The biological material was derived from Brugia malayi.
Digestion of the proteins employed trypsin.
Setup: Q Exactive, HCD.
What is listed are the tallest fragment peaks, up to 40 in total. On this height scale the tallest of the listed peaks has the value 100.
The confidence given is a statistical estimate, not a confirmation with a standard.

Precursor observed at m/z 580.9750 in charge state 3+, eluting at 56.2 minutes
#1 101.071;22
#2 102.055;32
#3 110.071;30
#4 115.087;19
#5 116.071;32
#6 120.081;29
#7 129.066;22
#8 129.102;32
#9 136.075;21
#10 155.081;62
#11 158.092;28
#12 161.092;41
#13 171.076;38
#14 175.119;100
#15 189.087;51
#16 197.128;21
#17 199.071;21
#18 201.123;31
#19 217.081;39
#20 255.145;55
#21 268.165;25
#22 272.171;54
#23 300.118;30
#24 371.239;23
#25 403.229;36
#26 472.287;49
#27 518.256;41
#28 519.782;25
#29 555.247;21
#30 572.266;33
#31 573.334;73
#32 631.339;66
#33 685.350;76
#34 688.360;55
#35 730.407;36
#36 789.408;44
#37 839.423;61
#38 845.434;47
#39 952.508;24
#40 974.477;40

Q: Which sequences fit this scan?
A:
  KGEQEIPGLTDTTVPR (prob. 99%)

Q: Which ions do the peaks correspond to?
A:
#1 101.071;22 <imm. Q>
#2 102.055;32 <imm. E>
#3 110.071;30 <n/a>
#4 115.087;19 <n/a>
#5 116.071;32 <n/a>
#6 120.081;29 <n/a>
#7 129.066;22 <n/a>
#8 129.102;32 <n/a>
#9 136.075;21 <n/a>
#10 155.081;62 <internal PG>
#11 158.092;28 <y(1)-NH3>
#12 161.092;41 <n/a>
#13 171.076;38 <n/a>
#14 175.119;100 <y(1)>
#15 189.087;51 <n/a>
#16 197.128;21 <internal VP>
#17 199.071;21 <internal TD-H2O>
#18 201.123;31 <internal TV>
#19 217.081;39 <internal TD>
#20 255.145;55 <y(2)-NH3>
#21 268.165;25 <internal IPG>
#22 272.171;54 <y(2)>
#23 300.118;30 <n/a>
#24 371.239;23 <y(3)>
#25 403.229;36 <n/a>
#26 472.287;49 <y(4)>
#27 518.256;41 <n/a>
#28 519.782;25 <y(10)-H2O(2+)>
#29 555.247;21 <n/a>
#30 572.266;33 <b(5)>
#31 573.334;73 <y(5)>
#32 631.339;66 <n/a>
#33 685.350;76 <b(6)>
#34 688.360;55 <y(6)>
#35 730.407;36 <n/a>
#36 789.408;44 <y(7)>
#37 839.423;61 <b(8)>
#38 845.434;47 <n/a>
#39 952.508;24 <b(9)>
#40 974.477;40 <n/a>
Apparently also in the isolation window: TSEDVLDLDR/2 at m/z 581.78, with 189.087 is b(2), 403.229 is y(3), 518.256 is y(4), 631.339 is y(5), 730.407 is y(6), 845.434 is y(7), 974.477 is y(8)